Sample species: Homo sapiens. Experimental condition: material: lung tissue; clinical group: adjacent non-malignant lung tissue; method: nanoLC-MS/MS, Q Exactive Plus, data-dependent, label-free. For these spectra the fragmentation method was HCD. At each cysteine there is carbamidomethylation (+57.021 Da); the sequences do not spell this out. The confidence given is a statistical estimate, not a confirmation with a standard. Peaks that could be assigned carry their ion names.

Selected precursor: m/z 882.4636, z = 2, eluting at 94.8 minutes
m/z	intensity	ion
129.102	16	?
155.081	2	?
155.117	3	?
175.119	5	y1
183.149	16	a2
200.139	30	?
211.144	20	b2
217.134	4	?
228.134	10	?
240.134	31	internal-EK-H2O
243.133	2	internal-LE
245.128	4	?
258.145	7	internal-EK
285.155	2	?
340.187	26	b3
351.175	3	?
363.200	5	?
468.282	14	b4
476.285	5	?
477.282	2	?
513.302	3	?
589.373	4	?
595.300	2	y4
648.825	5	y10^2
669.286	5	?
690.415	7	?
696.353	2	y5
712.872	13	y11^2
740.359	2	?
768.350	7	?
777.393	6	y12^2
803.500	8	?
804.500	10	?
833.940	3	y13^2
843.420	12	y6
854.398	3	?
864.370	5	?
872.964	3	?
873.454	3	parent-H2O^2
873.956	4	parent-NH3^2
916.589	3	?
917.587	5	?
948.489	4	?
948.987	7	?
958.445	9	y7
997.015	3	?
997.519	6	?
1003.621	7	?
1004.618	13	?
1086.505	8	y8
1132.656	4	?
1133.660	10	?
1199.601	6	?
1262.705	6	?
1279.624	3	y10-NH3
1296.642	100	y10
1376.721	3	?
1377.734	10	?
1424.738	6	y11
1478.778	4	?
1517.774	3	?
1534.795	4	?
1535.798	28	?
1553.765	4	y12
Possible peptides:
1) PLEKPLQN(deam)FTLCFR: very strong
PTMs: deamidation on N8
Theoretical neutral mass: 1762.9076 Da
Precursor mass error: +2.8 ppm
Intensity explained: 53%
Protein: Serum amyloid P-component (APCS, P02743)
Position in protein: 44-57
Neutral mass: 1762.913 Da